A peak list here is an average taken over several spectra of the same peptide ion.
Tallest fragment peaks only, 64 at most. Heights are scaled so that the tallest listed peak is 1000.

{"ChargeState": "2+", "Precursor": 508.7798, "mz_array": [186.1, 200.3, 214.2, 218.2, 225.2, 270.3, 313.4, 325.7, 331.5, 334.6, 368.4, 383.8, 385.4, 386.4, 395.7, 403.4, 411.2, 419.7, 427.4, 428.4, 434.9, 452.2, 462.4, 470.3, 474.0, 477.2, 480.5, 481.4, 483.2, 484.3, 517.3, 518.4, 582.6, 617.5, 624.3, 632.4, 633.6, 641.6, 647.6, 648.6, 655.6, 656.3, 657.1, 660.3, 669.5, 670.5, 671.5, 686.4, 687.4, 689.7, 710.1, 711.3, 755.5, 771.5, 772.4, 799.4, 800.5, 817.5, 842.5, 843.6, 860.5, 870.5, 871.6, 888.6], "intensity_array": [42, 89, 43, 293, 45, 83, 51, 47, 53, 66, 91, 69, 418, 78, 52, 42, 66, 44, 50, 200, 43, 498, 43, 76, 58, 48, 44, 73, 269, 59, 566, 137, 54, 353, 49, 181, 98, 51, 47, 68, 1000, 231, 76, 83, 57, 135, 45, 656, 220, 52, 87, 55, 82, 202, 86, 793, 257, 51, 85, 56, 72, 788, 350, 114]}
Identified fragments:
y2: 218.2
y4: 517.3
y5: 632.4
y7: 860.5
b2: 270.3
b3: 385.4
b5: 686.4
b6: 799.4
b7: 870.5
b4-NH3: 483.2
a6: 771.5
y7-H2O or a7: 842.5
b3+i: 386.4
b4-NH3+i: 484.3
y4+i: 518.4
y5+i: 633.6
b5+i: 687.4
b6+i: 800.5
b7+i: 871.6
Ranking:
- RLDDWIAK: confident
Modifications: none
Theoretical neutral mass: 1015.5451 Da
Intensity explained: 54%
Bonds covered: 7 of 7
Protein: Uncharacterized J domain-containing protein C4H3.01 (SPAC4H3.01, Q10209)
Residues: 187-194
Residues the ladder does not order: none

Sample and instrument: The analysed material came from Schizosaccharomyces pombe. Fragmentation technique: CID. Fragments were measured at unit resolution, so match them within 0.5 m/z.